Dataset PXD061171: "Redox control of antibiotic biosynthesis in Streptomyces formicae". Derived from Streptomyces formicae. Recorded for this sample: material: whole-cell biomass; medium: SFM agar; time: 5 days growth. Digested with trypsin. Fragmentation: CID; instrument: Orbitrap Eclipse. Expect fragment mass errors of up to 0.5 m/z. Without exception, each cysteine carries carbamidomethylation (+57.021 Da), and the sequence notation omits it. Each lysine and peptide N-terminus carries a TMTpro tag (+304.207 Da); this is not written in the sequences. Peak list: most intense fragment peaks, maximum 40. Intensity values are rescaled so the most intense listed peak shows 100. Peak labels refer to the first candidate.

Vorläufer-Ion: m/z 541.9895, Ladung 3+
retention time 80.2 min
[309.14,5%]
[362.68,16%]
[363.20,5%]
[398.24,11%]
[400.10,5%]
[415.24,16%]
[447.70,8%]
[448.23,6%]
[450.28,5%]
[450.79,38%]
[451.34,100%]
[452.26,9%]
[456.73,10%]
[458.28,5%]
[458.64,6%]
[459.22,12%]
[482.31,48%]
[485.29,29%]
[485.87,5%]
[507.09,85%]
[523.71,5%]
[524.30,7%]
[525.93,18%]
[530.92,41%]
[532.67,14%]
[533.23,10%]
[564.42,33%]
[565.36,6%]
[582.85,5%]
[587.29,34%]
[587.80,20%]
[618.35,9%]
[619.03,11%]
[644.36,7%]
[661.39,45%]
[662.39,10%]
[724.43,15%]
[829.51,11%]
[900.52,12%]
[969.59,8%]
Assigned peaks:
mz,ion
451.34,y1 +K
564.42,y2 +L
724.43,y3 +C
362.68,y3^2
398.24,y4^2 +A
482.31,y6^2 +PA
661.39,b3 +GWI
829.51,b5 +PA
415.24,b5^2
900.52,b6 +A
450.79,b6^2
530.92,b7^2 +C
587.29,b8^2 +L
452.26,y1 M+1
565.36,y2 M+1
662.39,b3 M+1
Best candidate: GWIPAACLK (prob. 0.99)
Formula: C63[13C]14H124N14[15N]4O17S
Monoisotopic mass: 1622.9464 Da
Mass error: +0.2 ppm
Explained intensity: 60%
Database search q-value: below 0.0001
Taxon: Streptomyces formicae
Measured neutral mass: 1622.947 Da
Stretches of unproven order: G1-I3, P4-A5